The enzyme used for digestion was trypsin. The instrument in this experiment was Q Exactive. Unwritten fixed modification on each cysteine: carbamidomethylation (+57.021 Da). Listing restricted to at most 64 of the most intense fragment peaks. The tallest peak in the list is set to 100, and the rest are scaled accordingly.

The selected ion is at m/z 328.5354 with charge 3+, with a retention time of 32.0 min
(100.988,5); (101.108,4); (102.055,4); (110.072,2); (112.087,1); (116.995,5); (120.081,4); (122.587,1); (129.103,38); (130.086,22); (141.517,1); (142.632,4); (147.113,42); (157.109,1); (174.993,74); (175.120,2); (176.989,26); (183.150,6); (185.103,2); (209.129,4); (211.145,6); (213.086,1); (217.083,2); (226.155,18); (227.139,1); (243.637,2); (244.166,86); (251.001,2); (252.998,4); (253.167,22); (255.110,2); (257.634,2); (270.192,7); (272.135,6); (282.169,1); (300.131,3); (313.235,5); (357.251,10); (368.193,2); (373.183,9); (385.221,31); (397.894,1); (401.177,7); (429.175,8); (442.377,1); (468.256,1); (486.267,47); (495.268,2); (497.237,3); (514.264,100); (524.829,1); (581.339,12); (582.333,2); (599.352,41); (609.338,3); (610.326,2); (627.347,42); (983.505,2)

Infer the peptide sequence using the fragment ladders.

Precursor record: m/z 328.5354 | charge 3+ | neutral mass 982.584 Da.

y ions in order from the C-terminus, measured from water plus a proton (19.018):
y1 147.113: +128.095 = K
y2 244.166: +97.053 = P
y3 357.251: +113.085 = L/I
Gap from the last y ion to MH+: 626.34 = a gap, not read here

The b ladder begins at 1.007 (a proton) and is read from the N-terminus:
b2 270.192: +269.185 = possibly L/I + R
b3 385.221: +115.029 = D
b4 514.264: +129.043 = E
b5 627.347: +113.083 = L/I
How far from the last b ion to MH+ minus water? 338.23 = a gap, not read here

The steps fix [269.185 Da]DELLPK, where a mass stands for residues that they leave open. I and L are not distinguished.

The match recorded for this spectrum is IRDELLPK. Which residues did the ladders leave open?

269.185 Da is IR, whose residues add up to 269.185.
Total: 982.581 Da calculated, 982.584 Da from the precursor.

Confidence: near certain, 99%
Ion assignments: 101.11: immonium K, 102.06: immonium E, 112.09: immonium R-NH3, 122.59: y2²⁺, 129.10: y1-H2O, 130.09: y1-NH3, 147.11: y1, 183.15: LP-CO internal, 211.15: LP internal, 226.16: y2-H2O, 227.14: y2-NH3, 244.17: y2, 253.17: b2-NH3, 257.63: b4²⁺, 270.19: b2, 272.14: RD internal, 357.25: y3, 368.19: b3-NH3, 385.22: b3, 401.18: RDE internal, 486.27: a4, 497.24: b4-NH3, 514.26: b4, 599.35: a5, 609.34: b5-H2O, 610.33: b5-NH3, 627.35: b5